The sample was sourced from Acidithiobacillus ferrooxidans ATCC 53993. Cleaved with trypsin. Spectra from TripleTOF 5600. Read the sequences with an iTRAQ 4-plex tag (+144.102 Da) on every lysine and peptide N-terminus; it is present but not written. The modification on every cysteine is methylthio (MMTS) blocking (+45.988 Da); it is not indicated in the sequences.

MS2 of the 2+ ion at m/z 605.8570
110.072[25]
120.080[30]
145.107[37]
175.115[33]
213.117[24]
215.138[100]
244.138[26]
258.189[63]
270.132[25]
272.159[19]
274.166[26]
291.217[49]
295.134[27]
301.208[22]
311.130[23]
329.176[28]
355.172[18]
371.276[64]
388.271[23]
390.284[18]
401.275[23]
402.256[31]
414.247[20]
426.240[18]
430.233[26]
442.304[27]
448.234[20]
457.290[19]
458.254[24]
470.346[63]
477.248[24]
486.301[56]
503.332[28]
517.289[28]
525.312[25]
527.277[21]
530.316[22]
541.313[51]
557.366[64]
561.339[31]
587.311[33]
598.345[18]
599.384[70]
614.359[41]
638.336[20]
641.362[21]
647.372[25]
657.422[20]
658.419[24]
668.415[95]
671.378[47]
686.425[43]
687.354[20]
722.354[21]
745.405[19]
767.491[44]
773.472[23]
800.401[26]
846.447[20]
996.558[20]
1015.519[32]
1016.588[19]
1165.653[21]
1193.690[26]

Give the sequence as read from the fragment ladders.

The precursor sits at m/z 605.8570 with charge 2+, so the neutral mass is 1209.699 Da.

y series | from C-terminus | start H2O + H+ (19.018):
y2 215.138: +196.120 = a mass that would fit P + V
y3 329.176: +114.038 = N
y4 426.240: +97.064 = P
y5 525.312: +99.072 = V
What remains between the final y ion and the whole peptide (MH+)? 685.39 = a stretch that the mass alone does not identify

b series, read from the N-terminus, starting from a proton (1.007):
b1 258.189: +257.182 = L/I with the terminal +144.10
b2 371.276: +113.087 = L/I
b3 470.346: +99.070 = V
b4 599.384: +129.038 = E
b5 686.425: +87.041 = S

Reading, N- to C-terminus: LLVESVPN[196.120 Da] (unresolved stretches are given as masses). L = Leu or Ile.

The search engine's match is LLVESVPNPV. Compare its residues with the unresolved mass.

196.120 = PV (calculated 196.121)
Calculated mass 1209.709 Da; observed 1209.699 Da.

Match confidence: 0.99
Peaks accounted for: 215.138: y2, 258.189: b1, 329.176: y3, 371.276: b2, 426.240: y4, 470.346: b3, 525.312: y5, 599.384: b4, 658.419: a5, 668.415: b5-H2O, 686.425: b5, 767.491: b6-H2O